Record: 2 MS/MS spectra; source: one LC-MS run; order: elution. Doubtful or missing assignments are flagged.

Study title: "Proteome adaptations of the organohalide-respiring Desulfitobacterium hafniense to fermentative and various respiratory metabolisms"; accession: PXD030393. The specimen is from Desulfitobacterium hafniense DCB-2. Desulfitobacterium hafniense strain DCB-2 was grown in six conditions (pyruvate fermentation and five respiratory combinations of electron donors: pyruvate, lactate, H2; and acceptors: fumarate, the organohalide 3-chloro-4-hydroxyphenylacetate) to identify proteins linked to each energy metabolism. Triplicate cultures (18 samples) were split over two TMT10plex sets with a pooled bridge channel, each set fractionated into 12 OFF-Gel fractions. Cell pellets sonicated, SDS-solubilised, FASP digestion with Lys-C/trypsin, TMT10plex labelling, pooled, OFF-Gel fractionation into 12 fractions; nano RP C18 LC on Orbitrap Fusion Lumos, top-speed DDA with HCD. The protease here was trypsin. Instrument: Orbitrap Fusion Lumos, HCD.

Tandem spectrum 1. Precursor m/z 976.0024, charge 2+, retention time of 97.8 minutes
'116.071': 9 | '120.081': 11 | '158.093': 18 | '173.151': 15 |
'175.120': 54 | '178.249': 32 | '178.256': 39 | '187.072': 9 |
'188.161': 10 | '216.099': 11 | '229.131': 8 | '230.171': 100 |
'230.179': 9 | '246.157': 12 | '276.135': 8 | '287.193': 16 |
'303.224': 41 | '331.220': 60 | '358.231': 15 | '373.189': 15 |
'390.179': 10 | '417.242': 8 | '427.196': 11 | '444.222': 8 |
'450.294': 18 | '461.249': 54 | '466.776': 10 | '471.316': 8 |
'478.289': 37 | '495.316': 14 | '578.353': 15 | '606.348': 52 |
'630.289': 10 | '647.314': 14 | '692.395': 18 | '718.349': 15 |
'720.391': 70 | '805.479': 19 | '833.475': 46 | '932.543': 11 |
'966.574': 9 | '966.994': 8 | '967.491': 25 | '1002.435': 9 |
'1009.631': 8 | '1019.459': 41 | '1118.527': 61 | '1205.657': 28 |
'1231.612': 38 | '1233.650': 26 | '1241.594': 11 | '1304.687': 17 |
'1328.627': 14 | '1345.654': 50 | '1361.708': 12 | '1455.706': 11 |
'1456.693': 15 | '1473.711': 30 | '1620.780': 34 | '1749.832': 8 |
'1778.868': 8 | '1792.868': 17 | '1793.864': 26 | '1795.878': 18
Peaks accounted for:
  175.12 y1
  246.16 y2
  461.25 y4
  647.31 y6
  718.35 y7
  1019.46 y10
  1118.53 y11
  1231.61 y12
  1345.65 y13
  1473.71 y14
  1620.78 y15
  331.22 b1
  478.29 b2
  606.35 b3
  720.39 b4
  833.48 b5
  932.54 b6
  1233.65 b9
  1304.69 b10
  1361.71 b11
  158.09 y1-NH3
  229.13 y2-NH3
  444.22 y4-NH3
  630.29 y6-NH3
  1002.44 y10-NH3
  1328.63 y13-NH3
  1455.71 y14-H2O
  1456.69 y14-NH3
  303.22 a1
  450.29 a2
  578.35 a3
  692.40 a4
  805.48 a5
  1205.66 a9
  966.99 prec-H2O 2+
  967.49 prec-NH3 2+
  187.07 int GE
  216.10 int SQ
  276.14 int FQ
  390.18 int FQN
  120.08 immonium F
  230.17 cleaved tag
Leading candidate: (tmt)-TFQNLVN(-nh3)GFAGESQAR (prob. 0.70)

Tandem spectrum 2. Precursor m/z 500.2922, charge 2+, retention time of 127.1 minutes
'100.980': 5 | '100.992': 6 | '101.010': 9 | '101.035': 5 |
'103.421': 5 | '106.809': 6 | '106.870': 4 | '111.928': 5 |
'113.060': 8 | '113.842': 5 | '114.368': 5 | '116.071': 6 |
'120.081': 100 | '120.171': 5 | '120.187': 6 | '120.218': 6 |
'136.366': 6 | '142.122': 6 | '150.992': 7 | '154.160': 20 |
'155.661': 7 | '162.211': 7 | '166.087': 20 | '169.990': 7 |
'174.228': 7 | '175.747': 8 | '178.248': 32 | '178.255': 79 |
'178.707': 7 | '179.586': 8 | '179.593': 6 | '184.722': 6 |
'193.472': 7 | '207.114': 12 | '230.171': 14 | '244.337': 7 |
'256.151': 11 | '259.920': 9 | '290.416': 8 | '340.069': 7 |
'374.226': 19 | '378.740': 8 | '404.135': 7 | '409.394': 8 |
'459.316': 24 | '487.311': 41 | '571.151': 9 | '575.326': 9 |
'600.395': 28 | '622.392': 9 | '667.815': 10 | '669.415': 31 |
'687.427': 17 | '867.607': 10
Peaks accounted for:
  166.09 y1
  374.23 b2
  487.31 b3
  600.40 b4
  687.43 b5
  669.42 b5-H2O
  459.32 a3
  120.08 immonium F
  230.17 cleaved tag
Leading candidate: (tmt)-GSLLSFF (prob. 0.95)
Theoretical neutral mass: 998.5640 Da
Precursor mass error: +5.9 ppm
Backbone bonds with an ion: 5 of 6
Protein's organism: Desulfitobacterium hafniense